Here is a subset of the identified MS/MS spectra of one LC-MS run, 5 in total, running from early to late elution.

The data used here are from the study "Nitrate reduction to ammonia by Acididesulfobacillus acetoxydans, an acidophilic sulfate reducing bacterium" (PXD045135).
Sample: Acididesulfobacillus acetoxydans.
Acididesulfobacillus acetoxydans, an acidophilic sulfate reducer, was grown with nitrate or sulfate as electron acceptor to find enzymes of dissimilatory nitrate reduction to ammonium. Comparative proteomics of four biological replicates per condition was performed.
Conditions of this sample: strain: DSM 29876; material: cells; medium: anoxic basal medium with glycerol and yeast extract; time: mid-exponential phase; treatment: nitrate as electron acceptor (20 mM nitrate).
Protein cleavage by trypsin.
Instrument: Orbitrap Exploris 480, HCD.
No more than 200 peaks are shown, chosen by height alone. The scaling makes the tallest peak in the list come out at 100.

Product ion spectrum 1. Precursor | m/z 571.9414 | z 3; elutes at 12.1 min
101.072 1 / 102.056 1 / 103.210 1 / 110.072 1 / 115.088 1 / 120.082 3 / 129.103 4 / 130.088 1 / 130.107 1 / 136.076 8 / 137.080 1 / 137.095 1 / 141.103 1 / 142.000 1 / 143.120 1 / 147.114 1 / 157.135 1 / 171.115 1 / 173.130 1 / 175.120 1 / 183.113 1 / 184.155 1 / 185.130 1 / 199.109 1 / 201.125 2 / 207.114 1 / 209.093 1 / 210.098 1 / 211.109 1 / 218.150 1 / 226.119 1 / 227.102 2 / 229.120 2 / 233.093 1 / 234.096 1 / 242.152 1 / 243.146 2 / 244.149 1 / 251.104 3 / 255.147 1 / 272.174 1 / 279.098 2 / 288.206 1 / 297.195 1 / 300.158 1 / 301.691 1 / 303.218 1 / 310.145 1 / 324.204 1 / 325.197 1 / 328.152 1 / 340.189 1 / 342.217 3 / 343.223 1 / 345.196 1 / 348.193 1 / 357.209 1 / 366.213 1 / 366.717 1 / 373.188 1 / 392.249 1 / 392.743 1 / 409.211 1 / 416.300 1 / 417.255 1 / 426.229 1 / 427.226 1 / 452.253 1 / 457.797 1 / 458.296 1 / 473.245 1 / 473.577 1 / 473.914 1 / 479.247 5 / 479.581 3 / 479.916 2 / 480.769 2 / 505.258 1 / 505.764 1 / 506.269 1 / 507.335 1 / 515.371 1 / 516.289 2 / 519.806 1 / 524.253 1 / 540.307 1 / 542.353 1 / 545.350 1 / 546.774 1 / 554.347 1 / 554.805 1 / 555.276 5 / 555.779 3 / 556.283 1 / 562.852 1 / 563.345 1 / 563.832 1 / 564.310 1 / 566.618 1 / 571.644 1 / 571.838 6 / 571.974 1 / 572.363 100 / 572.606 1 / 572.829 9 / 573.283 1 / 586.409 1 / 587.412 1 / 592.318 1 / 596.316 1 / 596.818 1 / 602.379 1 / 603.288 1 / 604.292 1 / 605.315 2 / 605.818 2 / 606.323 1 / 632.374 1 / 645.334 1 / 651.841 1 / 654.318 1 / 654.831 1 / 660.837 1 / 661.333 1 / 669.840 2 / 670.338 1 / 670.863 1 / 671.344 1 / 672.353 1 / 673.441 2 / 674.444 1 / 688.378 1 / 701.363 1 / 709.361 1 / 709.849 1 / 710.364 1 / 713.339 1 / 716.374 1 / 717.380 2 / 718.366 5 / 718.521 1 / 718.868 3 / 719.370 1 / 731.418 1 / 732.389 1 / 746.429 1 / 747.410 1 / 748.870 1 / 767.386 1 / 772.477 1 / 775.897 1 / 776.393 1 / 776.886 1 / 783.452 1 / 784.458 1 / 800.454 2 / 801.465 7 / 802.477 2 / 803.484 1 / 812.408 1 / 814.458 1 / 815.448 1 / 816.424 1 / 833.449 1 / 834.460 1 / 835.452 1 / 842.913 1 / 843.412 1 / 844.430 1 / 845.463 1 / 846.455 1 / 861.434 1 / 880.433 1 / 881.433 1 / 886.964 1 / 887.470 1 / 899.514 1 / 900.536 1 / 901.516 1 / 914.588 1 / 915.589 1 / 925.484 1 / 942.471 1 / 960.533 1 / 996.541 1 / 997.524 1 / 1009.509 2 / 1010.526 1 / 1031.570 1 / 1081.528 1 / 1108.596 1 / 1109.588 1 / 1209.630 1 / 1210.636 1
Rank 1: YDPETVYDEGKNRK
Reliability: 99%
Peak assignments:
ion	m/z
E immonium	102.056
y1-H2O	129.103
y1-NH3	130.088
y1-H2O iso1	130.107
Y immonium	136.076
Y immonium iso1	137.080
y1	147.114
a2	251.104
b2	279.098
y5++	301.691
y2	303.218
internal PET	328.152
y6-H2O++	357.209
y6++	366.213
y6++ iso1	366.717
y3	417.255
y12+++	479.247
y12+++ iso1	479.581
y12+++ iso2	479.916
y8++	505.258
y8++ iso1	505.764
y8++ iso2	506.269
y4	545.350
y10-H2O++	596.316
y10-H2O++ iso1	596.818
y5	602.379
y10++	605.315
y10++ iso1	605.818
y10++ iso2	606.323
y11-H2O++	660.837
y11-H2O++ iso1	661.333
y11++	669.840
y11++ iso1	670.338
y12-H2O++	709.361
y12-NH3++	709.849
y12++	718.366
y12++ iso1	718.868
y12++ iso2	719.370
y6	731.418
y7	846.455
y8	1009.509
y9	1108.596
y10	1209.630
y10 iso1	1210.636

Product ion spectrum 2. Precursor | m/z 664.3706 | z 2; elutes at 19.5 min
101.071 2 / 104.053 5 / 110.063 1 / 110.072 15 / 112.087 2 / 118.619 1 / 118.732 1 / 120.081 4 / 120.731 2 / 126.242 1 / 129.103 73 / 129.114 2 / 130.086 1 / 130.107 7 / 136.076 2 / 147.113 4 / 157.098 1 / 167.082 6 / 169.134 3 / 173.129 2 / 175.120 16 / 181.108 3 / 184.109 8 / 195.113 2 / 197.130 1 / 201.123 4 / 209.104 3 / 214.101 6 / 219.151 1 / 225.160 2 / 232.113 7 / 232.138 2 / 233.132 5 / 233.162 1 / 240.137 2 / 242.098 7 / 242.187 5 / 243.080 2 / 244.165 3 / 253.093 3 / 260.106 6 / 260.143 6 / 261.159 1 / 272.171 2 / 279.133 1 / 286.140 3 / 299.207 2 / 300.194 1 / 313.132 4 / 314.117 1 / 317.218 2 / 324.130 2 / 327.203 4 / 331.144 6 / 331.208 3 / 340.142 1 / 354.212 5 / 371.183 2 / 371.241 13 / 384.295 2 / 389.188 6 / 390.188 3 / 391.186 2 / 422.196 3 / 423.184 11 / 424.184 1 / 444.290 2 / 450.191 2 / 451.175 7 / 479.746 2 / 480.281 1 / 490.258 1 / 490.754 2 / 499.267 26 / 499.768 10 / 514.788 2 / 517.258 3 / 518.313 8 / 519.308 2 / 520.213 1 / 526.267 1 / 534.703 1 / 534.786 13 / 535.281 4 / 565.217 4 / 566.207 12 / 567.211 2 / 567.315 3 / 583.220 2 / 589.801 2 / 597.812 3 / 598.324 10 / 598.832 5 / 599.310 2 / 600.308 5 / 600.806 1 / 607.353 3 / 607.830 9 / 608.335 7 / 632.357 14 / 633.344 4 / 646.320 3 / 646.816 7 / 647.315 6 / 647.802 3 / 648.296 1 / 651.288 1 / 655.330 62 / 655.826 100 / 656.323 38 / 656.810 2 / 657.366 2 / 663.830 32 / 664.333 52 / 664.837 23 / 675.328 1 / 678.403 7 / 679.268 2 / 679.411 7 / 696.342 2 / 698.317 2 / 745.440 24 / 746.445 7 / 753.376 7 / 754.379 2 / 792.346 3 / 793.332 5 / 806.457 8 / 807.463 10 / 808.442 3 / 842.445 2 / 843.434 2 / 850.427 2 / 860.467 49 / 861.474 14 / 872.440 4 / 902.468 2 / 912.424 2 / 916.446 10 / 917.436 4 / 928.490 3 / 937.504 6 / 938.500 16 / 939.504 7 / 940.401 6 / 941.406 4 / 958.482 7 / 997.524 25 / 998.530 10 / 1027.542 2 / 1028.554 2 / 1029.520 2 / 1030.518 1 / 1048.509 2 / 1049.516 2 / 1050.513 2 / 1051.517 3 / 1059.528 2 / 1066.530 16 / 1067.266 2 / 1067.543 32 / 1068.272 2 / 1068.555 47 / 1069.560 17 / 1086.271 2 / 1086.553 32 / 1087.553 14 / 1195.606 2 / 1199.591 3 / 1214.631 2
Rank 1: LKGLYGESYGLK
Reliability: 90%
Peak assignments:
ion	m/z
y1-H2O	129.103
y1-NH3	130.086
y1-H2O iso1	130.107
Y immonium	136.076
y1	147.113
b2-NH3	225.160
b2	242.187
b3	299.207
y3-NH3	300.194
y3	317.218
y4	480.281
b10-NH3++	526.267
y5	567.315
y11-NH3++	599.310
y11++	607.830
y11++ iso1	608.335
y7	753.376
y7 iso1	754.379
y8	916.446
y9	1029.520
y9 iso1	1030.518
b10-NH3	1051.517
b10	1068.555
b10 iso1	1069.560
y10	1086.553
y10 iso1	1087.553
y11	1214.631
Probable second peptide in the scan: MKEMQAYIGVR, 2+, precursor 663.34. Ions: y1 175.120, b2 260.143, y3 331.208, b3 389.188, y5 607.353, y7 806.457, y9 1066.530

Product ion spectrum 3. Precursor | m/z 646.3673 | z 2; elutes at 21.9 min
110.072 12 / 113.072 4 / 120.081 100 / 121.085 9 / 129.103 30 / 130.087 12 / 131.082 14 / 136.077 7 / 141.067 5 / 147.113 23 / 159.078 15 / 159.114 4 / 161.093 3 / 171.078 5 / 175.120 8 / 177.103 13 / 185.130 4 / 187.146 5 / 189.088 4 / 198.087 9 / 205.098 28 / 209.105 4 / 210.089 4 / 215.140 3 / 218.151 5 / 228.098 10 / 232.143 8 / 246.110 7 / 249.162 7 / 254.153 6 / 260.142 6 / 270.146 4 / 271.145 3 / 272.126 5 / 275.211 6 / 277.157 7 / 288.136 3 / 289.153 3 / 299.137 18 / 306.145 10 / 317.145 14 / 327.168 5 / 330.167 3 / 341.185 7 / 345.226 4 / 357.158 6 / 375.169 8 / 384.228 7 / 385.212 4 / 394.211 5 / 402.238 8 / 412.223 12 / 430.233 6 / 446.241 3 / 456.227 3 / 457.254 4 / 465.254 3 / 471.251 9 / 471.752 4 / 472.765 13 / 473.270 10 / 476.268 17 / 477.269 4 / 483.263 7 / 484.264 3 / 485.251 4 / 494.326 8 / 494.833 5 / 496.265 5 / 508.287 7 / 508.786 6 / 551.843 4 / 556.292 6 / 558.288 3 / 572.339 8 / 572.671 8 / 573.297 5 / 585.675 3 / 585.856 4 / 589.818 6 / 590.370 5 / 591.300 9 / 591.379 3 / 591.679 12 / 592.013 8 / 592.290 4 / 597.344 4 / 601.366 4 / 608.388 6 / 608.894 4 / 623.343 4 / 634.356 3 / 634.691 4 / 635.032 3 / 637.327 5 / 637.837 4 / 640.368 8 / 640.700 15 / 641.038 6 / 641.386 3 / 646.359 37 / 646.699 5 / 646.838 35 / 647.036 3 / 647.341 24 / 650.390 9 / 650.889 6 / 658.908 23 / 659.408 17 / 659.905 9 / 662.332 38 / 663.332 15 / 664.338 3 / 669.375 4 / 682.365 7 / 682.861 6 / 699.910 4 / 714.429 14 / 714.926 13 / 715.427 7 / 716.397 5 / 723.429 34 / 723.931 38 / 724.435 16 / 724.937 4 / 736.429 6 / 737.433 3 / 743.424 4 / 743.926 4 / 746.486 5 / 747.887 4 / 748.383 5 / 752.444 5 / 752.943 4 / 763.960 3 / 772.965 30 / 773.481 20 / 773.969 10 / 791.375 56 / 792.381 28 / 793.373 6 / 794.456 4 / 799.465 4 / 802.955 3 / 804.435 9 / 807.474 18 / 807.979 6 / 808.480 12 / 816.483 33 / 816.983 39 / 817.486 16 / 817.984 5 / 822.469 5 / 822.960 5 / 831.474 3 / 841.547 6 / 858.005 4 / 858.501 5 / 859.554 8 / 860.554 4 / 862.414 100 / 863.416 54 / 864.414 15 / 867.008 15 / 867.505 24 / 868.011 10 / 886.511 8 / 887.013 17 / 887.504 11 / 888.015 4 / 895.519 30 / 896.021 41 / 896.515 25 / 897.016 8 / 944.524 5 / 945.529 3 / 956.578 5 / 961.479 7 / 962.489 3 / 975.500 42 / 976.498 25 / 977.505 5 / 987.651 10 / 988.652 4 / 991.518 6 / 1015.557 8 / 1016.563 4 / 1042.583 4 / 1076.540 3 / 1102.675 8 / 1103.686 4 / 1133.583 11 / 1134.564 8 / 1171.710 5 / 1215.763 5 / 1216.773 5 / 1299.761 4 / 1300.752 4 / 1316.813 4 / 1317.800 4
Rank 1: IYAHAIYELAK
Reliability: 90%
Peak assignments:
ion	m/z
H immonium	110.072
y1-H2O	129.103
y1-NH3	130.087
Y immonium	136.077
y1	147.113
y2	218.151
a2	249.162
b2	277.157
y8++	472.765
y8++ iso1	473.270
b4	485.251
y9++	508.287
y9++ iso1	508.786
b5	556.292
b10++	573.297
y10++	589.818
y5	623.343
precursor-NH3++	637.837
precursor++	646.359
b6	669.375
y6	736.429
y6 iso1	737.433
y7	807.474
y7 iso1	808.480
y8	944.524
y8 iso1	945.529
b8	961.479
b8 iso1	962.489
y9	1015.557
y9 iso1	1016.563
Probable second peptide in the scan: ASGTLAEADMLGR, 2+, precursor 646.32. Ions: b2 159.078, y1 175.120, y2 232.143, b4 317.145, y3 345.226, b5 430.233, y4 476.268, y6 662.332, y7 791.375, y8 862.414, y9 975.500, y10 1076.540

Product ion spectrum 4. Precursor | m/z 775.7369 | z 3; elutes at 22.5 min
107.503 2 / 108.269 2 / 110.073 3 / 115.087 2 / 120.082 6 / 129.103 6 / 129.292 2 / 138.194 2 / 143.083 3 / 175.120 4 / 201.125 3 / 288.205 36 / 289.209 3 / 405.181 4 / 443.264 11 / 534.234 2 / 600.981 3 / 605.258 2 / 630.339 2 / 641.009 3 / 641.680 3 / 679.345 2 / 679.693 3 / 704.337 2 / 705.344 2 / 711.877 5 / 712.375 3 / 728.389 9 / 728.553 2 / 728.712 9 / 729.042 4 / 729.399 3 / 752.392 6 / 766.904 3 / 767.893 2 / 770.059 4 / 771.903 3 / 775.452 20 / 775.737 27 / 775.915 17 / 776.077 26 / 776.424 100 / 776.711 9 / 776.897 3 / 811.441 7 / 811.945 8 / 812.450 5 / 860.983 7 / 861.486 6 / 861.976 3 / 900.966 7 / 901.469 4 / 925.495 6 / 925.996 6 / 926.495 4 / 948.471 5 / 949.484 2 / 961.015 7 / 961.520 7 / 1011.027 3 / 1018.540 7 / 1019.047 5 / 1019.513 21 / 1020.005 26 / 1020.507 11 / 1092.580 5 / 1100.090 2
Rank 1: AAFDAEVAKATAEKERAYDIR
Reliability: 90%
Peak assignments:
ion	m/z
a2	115.087
F immonium	120.082
b2	143.083
y1	175.120
y2	288.205
y2 iso1	289.209
b4	405.181
b6	605.258
b7	704.337
y12++	711.877
y12++ iso1	712.375
y13-H2O++	766.904
precursor-NH3+++	770.059
precursor+++	775.737
precursor+++ iso1	776.077
y14++	811.441
y14++ iso1	811.945
y14++ iso2	812.450
y15++	860.983
y15++ iso1	861.486
y16++	925.495
y16++ iso1	925.996
y16++ iso2	926.495
y17++	961.015
y17++ iso1	961.520
y18++	1018.540
y18++ iso1	1019.047
b19++	1019.513
b19++ iso1	1020.005
b19++ iso2	1020.507

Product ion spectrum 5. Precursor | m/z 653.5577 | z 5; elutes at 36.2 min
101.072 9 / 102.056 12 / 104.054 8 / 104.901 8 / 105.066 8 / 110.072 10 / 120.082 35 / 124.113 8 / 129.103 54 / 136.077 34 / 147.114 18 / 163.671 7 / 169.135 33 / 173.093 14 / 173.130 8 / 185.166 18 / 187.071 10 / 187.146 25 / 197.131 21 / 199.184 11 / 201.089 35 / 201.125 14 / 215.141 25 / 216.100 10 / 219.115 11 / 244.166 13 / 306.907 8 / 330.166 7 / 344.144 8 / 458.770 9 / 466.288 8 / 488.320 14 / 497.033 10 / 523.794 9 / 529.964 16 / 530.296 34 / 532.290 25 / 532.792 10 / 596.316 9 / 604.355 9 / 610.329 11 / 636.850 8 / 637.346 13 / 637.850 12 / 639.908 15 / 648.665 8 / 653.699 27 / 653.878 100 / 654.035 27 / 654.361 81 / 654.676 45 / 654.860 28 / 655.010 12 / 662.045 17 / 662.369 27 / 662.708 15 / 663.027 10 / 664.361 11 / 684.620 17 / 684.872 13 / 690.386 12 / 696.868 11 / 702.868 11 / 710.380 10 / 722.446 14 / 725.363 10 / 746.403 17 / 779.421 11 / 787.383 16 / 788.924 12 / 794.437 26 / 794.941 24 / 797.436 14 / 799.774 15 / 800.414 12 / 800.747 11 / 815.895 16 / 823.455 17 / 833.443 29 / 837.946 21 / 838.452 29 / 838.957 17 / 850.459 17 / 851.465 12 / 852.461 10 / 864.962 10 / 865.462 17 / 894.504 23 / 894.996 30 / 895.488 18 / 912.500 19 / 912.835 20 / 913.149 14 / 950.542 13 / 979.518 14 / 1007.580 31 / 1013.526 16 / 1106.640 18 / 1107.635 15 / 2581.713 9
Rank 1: LIKFEYDELEPVLSPAEALREGAAQIHPK
Reliability: 90%
Peak assignments:
ion	m/z
Q immonium	101.072
E immonium	102.056
H immonium	110.072
F immonium	120.082
y1-H2O	129.103
Y immonium	136.077
y1	147.114
b3-H2O++	169.135
a2	199.184
y2	244.166
y15+++	529.964
y12-H2O++	636.850
y12-NH3++	637.346
y12-NH3++ iso1	637.850
y19+++	662.045
y13++	710.380
b6	794.437
y16++	837.946
y16++ iso1	838.452
y16++ iso2	838.957
y17++	894.504
Probable second peptide in the scan: ITDVDAKTVVQLAELYAGNHPAGVK, 4+, precursor 653.10. Ions: b2 215.141, b3 330.166, y8 779.421, y9 850.459, y10 1013.526